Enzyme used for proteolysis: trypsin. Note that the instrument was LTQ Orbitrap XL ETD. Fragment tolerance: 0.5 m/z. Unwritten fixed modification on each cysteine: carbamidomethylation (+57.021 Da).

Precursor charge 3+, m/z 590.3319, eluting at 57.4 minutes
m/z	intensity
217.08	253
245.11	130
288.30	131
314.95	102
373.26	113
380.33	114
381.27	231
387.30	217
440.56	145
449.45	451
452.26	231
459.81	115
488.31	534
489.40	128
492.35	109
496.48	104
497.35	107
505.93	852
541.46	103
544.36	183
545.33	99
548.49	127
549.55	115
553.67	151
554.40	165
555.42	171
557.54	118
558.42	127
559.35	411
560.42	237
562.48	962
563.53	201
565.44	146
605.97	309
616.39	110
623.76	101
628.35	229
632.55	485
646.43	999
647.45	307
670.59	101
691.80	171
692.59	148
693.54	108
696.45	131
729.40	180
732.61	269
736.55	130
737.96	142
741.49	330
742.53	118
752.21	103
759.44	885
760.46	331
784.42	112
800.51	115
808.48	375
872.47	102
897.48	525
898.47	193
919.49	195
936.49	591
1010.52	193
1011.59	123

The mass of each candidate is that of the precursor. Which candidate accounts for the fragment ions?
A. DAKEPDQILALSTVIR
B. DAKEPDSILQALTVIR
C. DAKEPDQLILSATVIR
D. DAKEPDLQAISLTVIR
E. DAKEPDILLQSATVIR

C, sequence DAKEPDQLILSATVIR.

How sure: confident
Fragment assignments: y6 at 646.43, b10^2 at 562.48, y7 at 759.44, b9^2 at 505.93, y4 at 488.31, b8 at 897.48, b12-18^2 at 632.55, b8^2 at 449.45, y5 at 559.35, y7 iso1 at 760.46, b14^2 at 741.49, b11^2 at 605.97, y6 iso1 at 647.45, y3 at 387.30, b9 at 1010.52, b8 iso1 at 898.47, b13^2 at 691.80, y2 at 288.30, y4 iso1 at 489.40, b9 iso1 at 1011.59, y10^2 at 557.54, y7^2 at 380.33, b7 at 784.42, y8 at 872.47